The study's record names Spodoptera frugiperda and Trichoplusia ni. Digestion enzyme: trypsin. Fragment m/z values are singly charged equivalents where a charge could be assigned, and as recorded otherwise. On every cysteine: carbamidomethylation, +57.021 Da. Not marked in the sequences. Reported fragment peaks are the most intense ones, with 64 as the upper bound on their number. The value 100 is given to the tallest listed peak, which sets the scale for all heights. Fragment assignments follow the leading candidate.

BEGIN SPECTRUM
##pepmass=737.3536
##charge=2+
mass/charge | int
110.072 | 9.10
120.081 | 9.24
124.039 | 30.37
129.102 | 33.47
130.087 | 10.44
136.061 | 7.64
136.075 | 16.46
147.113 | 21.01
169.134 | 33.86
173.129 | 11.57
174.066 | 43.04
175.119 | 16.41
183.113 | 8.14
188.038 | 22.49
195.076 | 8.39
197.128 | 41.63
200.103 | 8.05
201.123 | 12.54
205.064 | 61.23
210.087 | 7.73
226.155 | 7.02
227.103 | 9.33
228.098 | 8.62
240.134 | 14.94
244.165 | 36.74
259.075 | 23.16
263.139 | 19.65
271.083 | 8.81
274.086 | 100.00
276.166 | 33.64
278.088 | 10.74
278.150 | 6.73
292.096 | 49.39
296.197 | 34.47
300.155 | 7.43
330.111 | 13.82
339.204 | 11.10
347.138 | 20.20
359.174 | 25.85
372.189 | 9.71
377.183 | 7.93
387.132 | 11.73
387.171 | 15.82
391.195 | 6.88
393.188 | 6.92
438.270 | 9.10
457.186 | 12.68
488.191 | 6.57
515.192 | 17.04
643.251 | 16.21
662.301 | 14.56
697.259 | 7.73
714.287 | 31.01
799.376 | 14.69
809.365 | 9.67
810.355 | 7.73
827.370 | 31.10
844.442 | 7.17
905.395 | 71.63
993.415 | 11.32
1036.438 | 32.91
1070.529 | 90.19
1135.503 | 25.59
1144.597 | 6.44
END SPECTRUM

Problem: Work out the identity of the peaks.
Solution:
ion	m/z
y8	905.395
y2	276.166
y9	1036.438
y10	1135.503
y1	175.119
b3	240.134
b4	339.204
b5	438.270
y3	391.195

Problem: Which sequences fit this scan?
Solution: AAPVVMPTNSDDTR (very strong, 99%)

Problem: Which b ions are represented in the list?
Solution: b3, b4 and b5.

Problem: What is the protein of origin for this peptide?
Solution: Pre-mRNA-processing factor 17 (LOC118268076, A0A9R0D2S2, Spodoptera frugiperda), residues 51 to 64; the same sequence is also encoded elsewhere (other genes: 1).

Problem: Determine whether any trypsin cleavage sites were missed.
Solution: No missed sites.

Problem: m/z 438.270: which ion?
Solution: m/z 438.270 represents b5, namely the first 5 residues (AAPVV), charge 1+.